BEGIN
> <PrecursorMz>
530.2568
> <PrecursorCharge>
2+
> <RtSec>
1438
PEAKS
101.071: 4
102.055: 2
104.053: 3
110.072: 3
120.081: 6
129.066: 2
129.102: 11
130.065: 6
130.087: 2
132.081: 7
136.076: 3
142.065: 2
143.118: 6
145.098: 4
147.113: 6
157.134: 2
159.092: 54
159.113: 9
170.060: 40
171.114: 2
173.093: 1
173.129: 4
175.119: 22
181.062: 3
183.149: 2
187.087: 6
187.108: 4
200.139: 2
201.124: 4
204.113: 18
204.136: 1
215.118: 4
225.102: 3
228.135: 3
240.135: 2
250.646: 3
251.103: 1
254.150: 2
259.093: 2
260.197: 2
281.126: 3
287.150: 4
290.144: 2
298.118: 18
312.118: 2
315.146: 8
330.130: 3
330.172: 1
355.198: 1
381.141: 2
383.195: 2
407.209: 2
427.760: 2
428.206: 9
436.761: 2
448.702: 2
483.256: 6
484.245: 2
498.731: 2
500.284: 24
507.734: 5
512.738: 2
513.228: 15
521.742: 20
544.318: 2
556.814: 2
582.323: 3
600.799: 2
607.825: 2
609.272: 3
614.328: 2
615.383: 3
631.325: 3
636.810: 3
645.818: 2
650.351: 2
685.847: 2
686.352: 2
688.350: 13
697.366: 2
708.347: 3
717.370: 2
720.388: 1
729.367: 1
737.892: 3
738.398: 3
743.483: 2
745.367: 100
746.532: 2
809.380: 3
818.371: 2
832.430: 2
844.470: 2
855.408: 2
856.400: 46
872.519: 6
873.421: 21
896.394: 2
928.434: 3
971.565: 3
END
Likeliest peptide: WQGGMPIDR [0.99]
Mods: none | Theoretical neutral mass: 1058.4967 Da | Share of listed intensity explained: 55% | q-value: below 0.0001 | Source protein: Phospholipid/glycerol acyltransferase (Celly_2582, F0RIQ5) | Protein positions: 74-82
Annotation: immonium Q 101.071, immonium M 104.053, immonium W 159.092, y1 175.119, y4++ 250.646, a2 287.150, y2 290.144, b2-NH3 298.118, b2 315.146, y8-H2O++ 428.206, y4-NH3 483.256, y4 500.284, prec-NH3++ 521.742, y5 631.325, y6 688.350, y7 745.367, y8-H2O 855.408, y8-NH3 856.400, y8 873.421

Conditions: Organisms in this study: Cellulophaga lytica and Pseudosulfitobacter pseudonitzschiae. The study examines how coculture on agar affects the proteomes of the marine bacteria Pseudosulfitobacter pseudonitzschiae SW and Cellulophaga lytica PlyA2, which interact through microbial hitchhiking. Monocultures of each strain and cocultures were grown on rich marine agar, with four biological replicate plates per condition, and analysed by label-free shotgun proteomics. Conditions of this sample: material: cells from agar colonies; medium: RMAR agar (1.2% agar). Enzyme used for proteolysis: trypsin. Precursors were fragmented using HCD; instrument: Orbitrap Exploris 480.